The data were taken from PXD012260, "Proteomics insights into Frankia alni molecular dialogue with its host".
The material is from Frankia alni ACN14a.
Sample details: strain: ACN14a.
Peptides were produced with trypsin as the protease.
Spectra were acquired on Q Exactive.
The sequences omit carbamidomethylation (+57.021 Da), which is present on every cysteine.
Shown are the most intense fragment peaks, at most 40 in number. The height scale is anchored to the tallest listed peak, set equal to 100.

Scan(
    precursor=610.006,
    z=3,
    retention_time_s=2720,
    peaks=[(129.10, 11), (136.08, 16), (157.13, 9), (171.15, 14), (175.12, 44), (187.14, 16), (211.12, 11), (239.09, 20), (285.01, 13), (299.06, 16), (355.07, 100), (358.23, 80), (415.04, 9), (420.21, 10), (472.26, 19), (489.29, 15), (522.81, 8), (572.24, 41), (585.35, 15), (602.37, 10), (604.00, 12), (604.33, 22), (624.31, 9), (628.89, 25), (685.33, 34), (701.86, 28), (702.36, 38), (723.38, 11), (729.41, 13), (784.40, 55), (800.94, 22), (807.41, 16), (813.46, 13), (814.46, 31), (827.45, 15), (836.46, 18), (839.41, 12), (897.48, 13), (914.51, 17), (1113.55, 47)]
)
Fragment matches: 175.12 y_1 +R | 489.29 y_4 +ASR | 602.37 y_5 +L | 358.23 y_6++ +L | 522.81 y_9++ +ITD | 628.89 y_11++ +IV | 800.94 y_14++ +DND | 572.24 b_5 | 685.33 b_6 +I | 784.40 b_7 +V | 897.48 b_8 +I | 1113.55 b_10 +TD | 827.45 b_15++ | 472.26 y_4-NH3 | 585.35 y_5-NH3 | 813.46 y_7-NH3 | 914.51 y_8-NH3 | 211.12 b_2-NH3 | 604.00 precursor-H2O+++ | 604.33 precursor-NH3+++
Best match: ARDNDIVITDLLASRR
Probability correct: 99%
Mods: none
Elemental formula: C76H134N26O26
Share of listed intensity explained: 56%
Bonds covered: 9 of 15
From protein: ABC transporter ATP-binding protein (FRAAL1581, Q0RQD9)
Taxon: Frankia alni